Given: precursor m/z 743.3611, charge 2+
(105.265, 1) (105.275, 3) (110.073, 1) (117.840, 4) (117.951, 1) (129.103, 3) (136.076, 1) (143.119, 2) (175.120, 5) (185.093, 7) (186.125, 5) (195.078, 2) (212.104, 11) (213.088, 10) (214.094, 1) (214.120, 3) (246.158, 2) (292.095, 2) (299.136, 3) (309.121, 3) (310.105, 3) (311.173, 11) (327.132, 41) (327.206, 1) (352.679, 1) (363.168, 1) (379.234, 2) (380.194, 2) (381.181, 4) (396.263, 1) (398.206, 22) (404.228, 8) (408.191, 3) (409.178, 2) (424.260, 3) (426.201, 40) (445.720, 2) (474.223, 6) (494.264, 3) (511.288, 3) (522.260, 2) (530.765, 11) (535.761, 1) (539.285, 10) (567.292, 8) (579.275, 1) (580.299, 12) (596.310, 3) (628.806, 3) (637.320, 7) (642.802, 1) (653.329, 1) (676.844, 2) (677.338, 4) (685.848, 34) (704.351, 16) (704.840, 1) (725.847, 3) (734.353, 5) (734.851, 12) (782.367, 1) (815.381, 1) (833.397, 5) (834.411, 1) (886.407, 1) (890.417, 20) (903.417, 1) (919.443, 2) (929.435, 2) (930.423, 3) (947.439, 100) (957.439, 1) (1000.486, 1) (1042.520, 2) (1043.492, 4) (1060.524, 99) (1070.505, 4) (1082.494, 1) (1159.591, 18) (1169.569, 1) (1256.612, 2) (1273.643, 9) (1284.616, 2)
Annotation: 175.120 y1, 246.158 y2, 404.228 y4, 567.292 y5, 704.351 y6, 833.397 y7, 890.417 y8, 947.439 y9, 474.223 y9^2, 1060.524 y10, 530.765 y10^2, 1159.591 y11, 580.299 y11^2, 1273.643 y12, 637.320 y12^2, 685.848 y13^2, 213.088 b2, 327.132 b3, 426.201 b4, 539.285 b5, 596.310 b6, 653.329 b7, 782.367 b8, 1082.494 b10, 815.381 y7-H2O, 929.435 y9-H2O, 1042.520 y10-H2O, 1043.492 y10-NH3, 1256.612 y12-NH3, 628.806 y12-NH3^2, 676.844 y13-H2O^2, 677.338 y13-NH3^2, 195.078 b2-H2O, 309.121 b3-H2O, 310.105 b3-NH3, 408.191 b4-H2O, 409.178 b4-NH3, 522.260 b5-NH3, 579.275 b6-NH3, 185.093 a2, 299.136 a3, 398.206 a4, 511.288 a5, 734.353 precursor-H2O^2, 734.851 precursor-NH3^2, 186.125 int(NV-CO), 212.104 int(PN), 214.120 int(NV), 311.173 int(PNV), 327.206 int(NVL), 424.260 int(PNVL), 110.073 Imm-H, 136.076 Imm-Y, 214.094 b2 M+1
Call: DPNVLGGEHYGTAR
Confidence: 0.99
PTMs: none | Chemical formula: C63H96N20O22 | Calculated mass: 1484.7008 Da | Mass error: +4.6 ppm | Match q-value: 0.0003 | From protein: ATP synthase subunit beta (atpD, A0A4P6I4U9) | Measured neutral mass: 1484.708 Da

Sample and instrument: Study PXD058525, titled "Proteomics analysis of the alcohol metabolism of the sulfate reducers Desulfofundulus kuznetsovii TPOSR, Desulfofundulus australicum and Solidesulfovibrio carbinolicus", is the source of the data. Experimental condition: material: cells; genotype: wild type; treatment: electron donor: ethanol; dose: 20 mM; medium: sulfate basal medium with cobalt and vitamin B12; time: mid-exponential phase. enzyme=trypsin. How were the spectra acquired? On Orbitrap Exploris 480, using HCD.